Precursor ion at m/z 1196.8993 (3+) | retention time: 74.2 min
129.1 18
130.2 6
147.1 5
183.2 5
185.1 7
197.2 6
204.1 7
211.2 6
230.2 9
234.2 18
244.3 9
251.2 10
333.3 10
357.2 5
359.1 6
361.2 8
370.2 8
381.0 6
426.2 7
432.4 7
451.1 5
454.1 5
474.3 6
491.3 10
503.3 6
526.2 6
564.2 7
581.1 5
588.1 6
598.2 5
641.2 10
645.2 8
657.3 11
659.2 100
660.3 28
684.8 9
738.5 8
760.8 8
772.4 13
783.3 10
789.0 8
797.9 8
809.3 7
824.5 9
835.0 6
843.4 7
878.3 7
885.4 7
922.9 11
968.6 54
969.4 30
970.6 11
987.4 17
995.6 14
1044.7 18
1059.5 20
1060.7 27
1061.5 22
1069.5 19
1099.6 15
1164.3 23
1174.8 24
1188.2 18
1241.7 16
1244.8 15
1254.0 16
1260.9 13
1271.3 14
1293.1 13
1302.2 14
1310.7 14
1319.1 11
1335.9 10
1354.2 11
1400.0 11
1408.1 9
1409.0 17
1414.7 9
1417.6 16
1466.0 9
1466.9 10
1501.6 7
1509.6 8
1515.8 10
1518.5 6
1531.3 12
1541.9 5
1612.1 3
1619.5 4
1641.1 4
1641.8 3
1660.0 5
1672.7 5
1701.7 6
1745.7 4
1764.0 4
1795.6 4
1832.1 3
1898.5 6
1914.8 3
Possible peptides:
* TQMLNS(ph)PIKADLPSHMENMEATTPVIPAGEASK (prob. 0.90)
Modifications: phosphorylation on S6
Calculated mass: 3587.6711 Da
Explained intensity: 48%
From protein: Tacc3 protein (tacc3.L, A0JMR5)
Precursor neutral mass: 3587.676 Da
Stretches of unproven order: T1-Q2, P7-S14, H15-M16, M19-E20, A21-T22, P24-V25, P27-A28, G29-A31
Explained peaks:
mz,ion
659.2,y7
968.6,y10
969.4,y10 isotope
660.3,y7 isotope
1174.8,b20++
1069.5,y11
234.2,y2
129.1,y1-H2O
1044.7,b18++
987.4,b17++
1409.0,b25++ or y27-H2O++
1241.7,y13
1417.6,y27++
1302.2,b23-H2O++
995.6,b18-H3PO4++ or b9-H3PO4
1310.7,b24-H3PO4++
1260.9,b22++
772.4,y8
657.3,b6-H3PO4
922.9,b16++
491.3,y5
641.2,y7-H2O
783.3,b20+++
1466.0,b26++
230.2,b2
361.2,b3
789.0,b14++
588.1,b5
474.3,b4
147.1,y1
1672.7,b32-H3PO4++

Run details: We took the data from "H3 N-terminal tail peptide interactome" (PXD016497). Taxonomy: Xenopus laevis. Recorded for this sample: material: egg extract; extract: biotinylated H3.3 N-terminal tail peptide pull-down, streptavidin beads. Protease used: trypsin. Setup: Orbitrap Fusion, HCD. Fragment masses are of low resolution, good to about 0.5 m/z.